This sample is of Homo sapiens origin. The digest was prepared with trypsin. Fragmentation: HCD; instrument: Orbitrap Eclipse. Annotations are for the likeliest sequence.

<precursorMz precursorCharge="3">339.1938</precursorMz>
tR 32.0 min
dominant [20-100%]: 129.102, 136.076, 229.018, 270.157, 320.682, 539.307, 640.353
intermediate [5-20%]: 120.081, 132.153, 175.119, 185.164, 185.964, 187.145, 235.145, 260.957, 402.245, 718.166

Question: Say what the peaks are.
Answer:
175.119 y1 +R
402.245 y3 +LN
539.307 y4 +H
270.157 y4(2+)
640.353 y5 +T
320.682 y5(2+)
235.145 a2
136.076 imm(Y)

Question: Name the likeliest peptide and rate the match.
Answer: YVITHLNR [0.99]